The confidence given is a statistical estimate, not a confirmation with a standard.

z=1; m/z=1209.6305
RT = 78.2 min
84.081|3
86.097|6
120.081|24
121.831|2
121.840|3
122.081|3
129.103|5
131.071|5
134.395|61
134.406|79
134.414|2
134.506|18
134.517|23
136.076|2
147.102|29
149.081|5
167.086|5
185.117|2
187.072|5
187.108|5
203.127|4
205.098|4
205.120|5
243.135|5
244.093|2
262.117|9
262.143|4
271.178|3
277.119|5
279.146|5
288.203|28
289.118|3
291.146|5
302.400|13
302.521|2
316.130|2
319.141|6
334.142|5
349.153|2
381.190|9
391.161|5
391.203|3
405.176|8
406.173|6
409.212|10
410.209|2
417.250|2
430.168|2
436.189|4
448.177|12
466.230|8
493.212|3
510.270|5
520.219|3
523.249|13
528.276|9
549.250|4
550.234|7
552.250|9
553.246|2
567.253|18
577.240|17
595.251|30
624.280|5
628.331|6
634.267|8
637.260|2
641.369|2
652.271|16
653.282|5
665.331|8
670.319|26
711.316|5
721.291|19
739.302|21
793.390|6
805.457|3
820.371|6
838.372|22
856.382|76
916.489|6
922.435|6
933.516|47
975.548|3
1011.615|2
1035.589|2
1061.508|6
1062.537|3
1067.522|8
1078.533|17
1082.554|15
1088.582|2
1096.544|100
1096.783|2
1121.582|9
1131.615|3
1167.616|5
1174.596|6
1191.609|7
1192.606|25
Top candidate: FEQFLQERI
Match probability: 99%
Mods: none; Formula: C56H84N14O16; Precursor mass error: +3.5 ppm; Intensity explained: 20%
Fragment assignments: [(86.097, "imm(L/I)"), (120.081, "imm(F)"), (277.119, "b_2"), (288.203, "y_2"), (405.176, "b_3"), (417.250, "y_3"), (528.276, "y_4-NH3"), (552.250, "b_4"), (641.369, "y_5-NH3"), (665.331, "b_5"), (793.390, "b_6"), (805.457, "y_6"), (916.489, "y_7-NH3"), (922.435, "b_7"), (933.516, "y_7"), (1061.508, "b_8-NH3"), (1078.533, "b_8"), (1191.609, "precursor-H2O"), (1192.606, "precursor-NH3")]

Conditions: The sample was obtained from Homo sapiens. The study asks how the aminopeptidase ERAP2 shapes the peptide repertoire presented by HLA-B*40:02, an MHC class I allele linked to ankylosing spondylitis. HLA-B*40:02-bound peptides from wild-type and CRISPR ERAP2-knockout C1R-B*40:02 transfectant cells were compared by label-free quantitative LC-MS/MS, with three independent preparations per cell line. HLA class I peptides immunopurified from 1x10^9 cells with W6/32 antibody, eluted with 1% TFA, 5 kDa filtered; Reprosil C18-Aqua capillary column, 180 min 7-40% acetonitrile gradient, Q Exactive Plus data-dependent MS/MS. The sample: strain: HMy2.C1R transfected with HLA-B*40:02; material: B lymphoblastoid cells; extract: HLA class I-bound peptides (W6/32 immunoaffinity, acid elution). These peptides were analyzed without prior protease digestion. MS2 fragmentation method: HCD.